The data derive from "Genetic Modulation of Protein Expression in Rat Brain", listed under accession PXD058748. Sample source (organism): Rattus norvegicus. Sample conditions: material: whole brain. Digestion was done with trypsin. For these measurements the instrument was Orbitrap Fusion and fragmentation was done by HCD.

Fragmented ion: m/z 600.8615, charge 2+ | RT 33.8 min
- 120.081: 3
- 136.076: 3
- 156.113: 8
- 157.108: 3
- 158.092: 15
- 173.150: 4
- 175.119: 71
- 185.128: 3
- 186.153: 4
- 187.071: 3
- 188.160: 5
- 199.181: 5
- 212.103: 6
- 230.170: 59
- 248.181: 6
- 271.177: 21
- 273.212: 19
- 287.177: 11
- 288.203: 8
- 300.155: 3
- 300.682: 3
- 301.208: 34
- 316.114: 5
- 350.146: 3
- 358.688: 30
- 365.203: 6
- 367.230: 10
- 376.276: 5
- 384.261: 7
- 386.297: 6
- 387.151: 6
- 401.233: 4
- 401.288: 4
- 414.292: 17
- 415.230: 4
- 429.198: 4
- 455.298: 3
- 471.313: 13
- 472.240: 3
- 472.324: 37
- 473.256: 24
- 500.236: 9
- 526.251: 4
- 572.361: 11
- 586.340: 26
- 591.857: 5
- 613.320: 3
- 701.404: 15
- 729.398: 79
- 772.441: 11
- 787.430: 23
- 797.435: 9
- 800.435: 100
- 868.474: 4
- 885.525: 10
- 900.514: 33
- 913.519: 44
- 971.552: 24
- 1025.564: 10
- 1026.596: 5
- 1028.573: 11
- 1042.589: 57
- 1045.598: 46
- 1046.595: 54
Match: (tmt)-ALGEEALLR
Probability correct: 0.99
Share of listed intensity explained: 62% | Bonds covered: 7 of 8 | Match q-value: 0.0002 | Protein match: SEC14-like protein 1 (Sec14l1, A6HL08) | Residues: 358-366 | Species: Rattus norvegicus
Ions assigned: 157.108 is y1-H2O, 158.092 is y1-NH3, 175.119 is y1, 185.128 is internal-AL, 187.071 is internal-GE, 230.170 is whole tag, 271.177 is y2-NH3, 273.212 is a1, 288.203 is y2, 300.155 is internal-LGE, 301.208 is b1, 316.114 is internal-GEE, 384.261 is y3-NH3, 386.297 is a2, 387.151 is internal-GEEA, 401.288 is y3, 414.292 is b2, 429.198 is internal-LGEE, 455.298 is y4-NH3, 471.313 is b3, 472.324 is y4, 591.857 is parent-H2O 2+, 701.404 is a5, 729.398 is b5, 772.441 is a6, 787.430 is y7, 800.435 is b6, 885.525 is a7, 900.514 is y8, 913.519 is b7, 1026.596 is b8